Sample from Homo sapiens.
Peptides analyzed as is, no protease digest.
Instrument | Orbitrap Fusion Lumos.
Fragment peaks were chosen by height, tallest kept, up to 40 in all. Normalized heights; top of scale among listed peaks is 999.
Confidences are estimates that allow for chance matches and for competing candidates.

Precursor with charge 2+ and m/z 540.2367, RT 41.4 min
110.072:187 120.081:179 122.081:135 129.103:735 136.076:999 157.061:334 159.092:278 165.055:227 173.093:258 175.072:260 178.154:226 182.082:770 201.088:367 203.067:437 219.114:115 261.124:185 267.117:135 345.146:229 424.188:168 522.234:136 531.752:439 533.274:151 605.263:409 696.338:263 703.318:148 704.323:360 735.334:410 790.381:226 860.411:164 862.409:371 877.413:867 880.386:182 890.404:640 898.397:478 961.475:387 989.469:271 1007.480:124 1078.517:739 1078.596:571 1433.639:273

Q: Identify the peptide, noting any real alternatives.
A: SDSGKPYYY - 99%

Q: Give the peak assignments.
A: 136.08 = imm(Y), 175.07 = a2, 182.08 = y1, 203.07 = b2, 345.15 = y2, 424.19 = int(PYY), 605.26 = y4, 735.33 = b7, 790.38 = y6, 877.41 = y7, 880.39 = b8-H2O, 898.40 = b8

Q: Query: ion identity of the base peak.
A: The peak at m/z 136.076 comes from imm(Y), that is, the immonium ion of tyrosine.

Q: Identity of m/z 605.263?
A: m/z: 605.263 | Ion: y4 | Description: the last 4 residues (PYYY), charge 1+

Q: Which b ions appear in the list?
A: b2, b7 and b8.